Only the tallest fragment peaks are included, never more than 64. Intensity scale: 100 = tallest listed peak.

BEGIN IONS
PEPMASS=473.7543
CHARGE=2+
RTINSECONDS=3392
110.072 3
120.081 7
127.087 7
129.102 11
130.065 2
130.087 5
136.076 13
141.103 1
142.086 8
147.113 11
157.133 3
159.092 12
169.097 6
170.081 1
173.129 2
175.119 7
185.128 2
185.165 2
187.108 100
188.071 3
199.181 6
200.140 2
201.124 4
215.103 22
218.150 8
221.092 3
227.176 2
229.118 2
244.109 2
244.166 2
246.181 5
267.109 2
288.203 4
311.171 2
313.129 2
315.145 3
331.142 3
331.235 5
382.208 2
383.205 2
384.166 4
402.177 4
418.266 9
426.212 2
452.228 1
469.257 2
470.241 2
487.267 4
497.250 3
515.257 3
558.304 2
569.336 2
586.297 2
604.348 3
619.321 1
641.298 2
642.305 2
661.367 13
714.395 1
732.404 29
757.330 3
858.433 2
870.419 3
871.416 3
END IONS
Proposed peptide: DVAGWSLAK (near certain, 99%)
Mods: none
Formula: C43H67N11O13
Precursor error: +2.2 ppm
Intensity explained: 65%
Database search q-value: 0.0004
Protein match: Microtubule cross-linking factor 2 (MTCL2, O94964)
Residues: 41-49
Species: Homo sapiens
Order taken from the database: D1-V2
Fragment assignments:
ion	m/z
y1	147.113
y2	218.150
y3	331.235
y4	418.266
y5	604.348
y6	661.367
y7	732.404
b2	215.103
y1-H2O	129.102
y1-NH3	130.087
y2-H2O	200.140
y2-NH3	201.124
y7-H2O	714.395
a2	187.108
internal LA-CO	157.133
internal LA	185.128
internal GW	244.109
internal GWS-H2O	313.129
internal AGW	315.145
internal GWS	331.142
internal AGWS	402.177
immonium W	159.092

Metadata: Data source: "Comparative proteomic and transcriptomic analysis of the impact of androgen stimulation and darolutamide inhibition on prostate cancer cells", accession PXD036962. The sample material stems from Homo sapiens. Sample details: strain: VCaP; material: prostate cancer cell line. The peptides come from proteins digested with trypsin. Spectra from Q Exactive Plus, fragmentation method HCD.